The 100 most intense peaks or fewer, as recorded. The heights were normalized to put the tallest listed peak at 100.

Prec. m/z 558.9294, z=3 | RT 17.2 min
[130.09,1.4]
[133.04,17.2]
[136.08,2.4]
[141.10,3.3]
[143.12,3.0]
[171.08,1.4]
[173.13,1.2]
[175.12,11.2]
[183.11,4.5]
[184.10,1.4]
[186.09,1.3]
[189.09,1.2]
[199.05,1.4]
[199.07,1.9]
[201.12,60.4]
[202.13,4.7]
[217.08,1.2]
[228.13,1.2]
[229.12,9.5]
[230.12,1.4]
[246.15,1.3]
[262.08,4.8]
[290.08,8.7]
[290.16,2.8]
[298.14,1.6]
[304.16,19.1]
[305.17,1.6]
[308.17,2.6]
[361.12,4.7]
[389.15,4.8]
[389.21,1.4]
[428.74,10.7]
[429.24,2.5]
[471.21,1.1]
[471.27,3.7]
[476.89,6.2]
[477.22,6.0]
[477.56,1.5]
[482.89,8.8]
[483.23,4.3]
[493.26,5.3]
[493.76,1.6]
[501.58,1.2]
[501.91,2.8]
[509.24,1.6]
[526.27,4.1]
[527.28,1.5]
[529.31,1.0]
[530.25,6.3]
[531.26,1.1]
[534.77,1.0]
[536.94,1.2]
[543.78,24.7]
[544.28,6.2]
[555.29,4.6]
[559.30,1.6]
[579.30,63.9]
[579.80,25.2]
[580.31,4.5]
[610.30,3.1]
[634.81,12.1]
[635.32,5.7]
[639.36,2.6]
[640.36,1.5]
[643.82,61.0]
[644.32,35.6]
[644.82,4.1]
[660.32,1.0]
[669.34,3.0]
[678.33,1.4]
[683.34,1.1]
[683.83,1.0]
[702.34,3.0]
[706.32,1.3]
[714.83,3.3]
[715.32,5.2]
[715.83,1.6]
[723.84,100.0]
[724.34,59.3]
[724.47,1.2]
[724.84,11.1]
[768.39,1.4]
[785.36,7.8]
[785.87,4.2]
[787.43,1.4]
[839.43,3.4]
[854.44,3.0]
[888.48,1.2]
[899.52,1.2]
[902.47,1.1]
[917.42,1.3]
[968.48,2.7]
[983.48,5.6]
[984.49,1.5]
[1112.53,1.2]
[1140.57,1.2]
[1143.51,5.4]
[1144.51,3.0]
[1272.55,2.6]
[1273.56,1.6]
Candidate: DLC[Carbamidomethyl]EATEAVRPEER
Confidence: 99%
Elemental formula: C67H111N21O27S; Calculated mass: 1673.7679 Da; Explained intensity: 82%; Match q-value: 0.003; Protein: ADAMTS-like protein 2 (Adamtsl2, Q7TSK7); Protein's organism: Mus musculus; Peptide ends: one end was not made by the enzyme; Order not shown by the fragments: D1-L2, A8-R10, P11-E12
Assignments: 723.84 y12 2+, 579.30 y10 2+, 643.82 y11 2+, 201.12 a2, 724.34 y12 2+ M+1, 644.32 y11 2+ M+1, 579.80 y10 2+ M+1, 543.78 y9 2+, 304.16 y2, 133.04 C(cam) immonium, 634.81 y11-H2O 2+, 175.12 y1, 724.84 y12 2+ M+2, 428.74 y7 2+, 229.12 b2, 482.89 y12 3+, 290.08 internal C[Carbamidomethyl]E, 530.25 y4, 544.28 y9 2+ M+1, 635.32 y11-H2O 2+ M+1, 493.26 y8 2+, 715.32 y12-NH3 2+, 262.08 internal C[Carbamidomethyl]E-CO, 389.15 b3, 202.13 a2 M+1, 361.12 internal C[Carbamidomethyl]EA, 580.31 y10 2+ M+2, 483.23 y12 3+ M+1, 644.82 y11 2+ M+2, 839.43 y7-NH3, 714.83 y12-H2O 2+, 669.34 y5-NH3, 968.48 y8-NH3, 429.24 y7 2+ M+1, 493.76 y8 2+ M+1, 305.17 y2 M+1, 715.83 y12-NH3 2+ M+1, 768.39 y6-NH3, 230.12 b2 M+1, 1140.57 y10-NH3, 534.77 y9-H2O 2+

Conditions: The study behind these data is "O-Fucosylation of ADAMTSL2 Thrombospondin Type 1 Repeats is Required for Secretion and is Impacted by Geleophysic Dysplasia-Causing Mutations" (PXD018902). Sample origin: Mus musculus. Sample conditions: strain: HEK293T (expression host); material: purified recombinant ADAMTSL2-Myc-6xHis protein. Peptides were produced with trypsin as the protease. Instrument = Q Exactive; fragmentation = HCD.